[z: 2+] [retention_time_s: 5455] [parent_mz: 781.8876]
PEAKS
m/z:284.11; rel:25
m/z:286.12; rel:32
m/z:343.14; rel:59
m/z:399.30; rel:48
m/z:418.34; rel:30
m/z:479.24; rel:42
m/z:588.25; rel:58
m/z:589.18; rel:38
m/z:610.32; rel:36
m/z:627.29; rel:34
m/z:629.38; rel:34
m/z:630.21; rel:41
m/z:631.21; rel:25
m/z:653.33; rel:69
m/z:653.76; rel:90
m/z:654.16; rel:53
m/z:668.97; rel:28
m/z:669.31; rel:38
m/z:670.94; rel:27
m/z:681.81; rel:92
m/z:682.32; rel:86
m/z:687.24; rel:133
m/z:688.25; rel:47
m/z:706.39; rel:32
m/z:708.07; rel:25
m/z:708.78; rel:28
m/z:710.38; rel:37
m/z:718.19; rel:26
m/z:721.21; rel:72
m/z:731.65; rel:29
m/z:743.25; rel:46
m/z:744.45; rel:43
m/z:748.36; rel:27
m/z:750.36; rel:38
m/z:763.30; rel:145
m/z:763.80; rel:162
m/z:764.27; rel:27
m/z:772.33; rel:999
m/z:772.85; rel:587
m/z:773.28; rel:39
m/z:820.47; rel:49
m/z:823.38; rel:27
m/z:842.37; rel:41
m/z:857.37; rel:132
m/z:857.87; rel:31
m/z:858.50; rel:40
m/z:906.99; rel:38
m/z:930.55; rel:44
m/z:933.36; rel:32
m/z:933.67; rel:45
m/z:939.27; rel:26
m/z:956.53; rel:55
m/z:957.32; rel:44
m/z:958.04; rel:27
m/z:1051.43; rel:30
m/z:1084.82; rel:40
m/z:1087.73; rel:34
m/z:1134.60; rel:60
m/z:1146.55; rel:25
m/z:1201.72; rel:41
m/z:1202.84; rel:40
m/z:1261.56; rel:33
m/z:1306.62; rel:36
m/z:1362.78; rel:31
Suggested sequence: ADELNSLVELC(+57.02)ATK
Confidence: 0.90
Also possible: none
Calculated mass: 1561.7658 Da
Backbone bonds with an ion: 5 of 13
Measured neutral mass: 1561.761 Da
Order not fixed by the main ion series: A1-L4, N5-S6, E9-L10, C11-K14
Assignments: precursor-H2O^2 772.85 | y10 1134.60 | y7 820.47 | b7 743.25 | y4 479.24 | b8 842.37 | b6 630.21

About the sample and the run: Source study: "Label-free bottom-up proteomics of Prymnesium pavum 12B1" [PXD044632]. The sample originates from Prymnesium parvum. Conditions of this sample: strain: 12B1; material: lyophilized cell pellet; extract: tryptic peptides (urea/SDS lysate). Proteolysis was carried out with trypsin. Instrument used: Orbitrap Fusion. Fragmentation used: CID. Low-resolution MS/MS; allow 0.5 m/z on fragment masses.